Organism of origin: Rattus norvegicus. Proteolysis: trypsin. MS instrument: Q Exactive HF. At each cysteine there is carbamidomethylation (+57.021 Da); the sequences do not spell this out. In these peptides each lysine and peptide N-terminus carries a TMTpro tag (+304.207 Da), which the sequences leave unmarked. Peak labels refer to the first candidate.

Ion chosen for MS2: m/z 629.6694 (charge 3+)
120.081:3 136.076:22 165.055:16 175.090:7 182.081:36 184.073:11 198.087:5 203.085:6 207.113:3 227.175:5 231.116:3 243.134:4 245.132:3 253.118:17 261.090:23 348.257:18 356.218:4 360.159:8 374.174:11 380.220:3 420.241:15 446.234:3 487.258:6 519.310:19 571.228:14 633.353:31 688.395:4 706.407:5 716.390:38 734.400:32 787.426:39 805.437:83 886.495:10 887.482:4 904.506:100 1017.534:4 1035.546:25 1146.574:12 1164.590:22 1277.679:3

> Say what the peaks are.
182.081: y1 +Y
253.118: y2 +A
420.241: b1 +D
519.310: b2 +V
633.353: b3 +N
734.400: b4 +T
805.437: b5 +A
904.506: b6 +V
1035.546: b7 +M
1164.590: b8 +E
1277.679: b9 +L
716.390: b4-H2O
787.426: b5-H2O
886.495: b6-H2O
887.482: b6-NH3
1017.534: b7-H2O
1146.574: b8-H2O
706.407: a4
175.090: int. MA-CO
203.085: int. MA
227.175: int. LL
231.116: int. VM
243.134: int. EL
245.132: int. IM
261.090: int. ME
356.218: int. ELL
360.159: int. VME
374.174: int. MEL
487.258: int. MELL
136.076: immonium Y

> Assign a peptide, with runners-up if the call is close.
DVNTAVMELLIMAY - 0.99

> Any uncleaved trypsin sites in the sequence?
No site was missed.

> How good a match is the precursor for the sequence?
Expected m/z 629.6691; deviation +0.5 ppm.

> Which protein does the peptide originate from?
Phosphoribosyl pyrophosphate synthase-associated protein 1 (Prpsap1, Q63468), residues 69 to 82.

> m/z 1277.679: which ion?
m/z 1277.679 is due to b9, that is, the first 9 residues (DVNTAVMEL), charge 1+.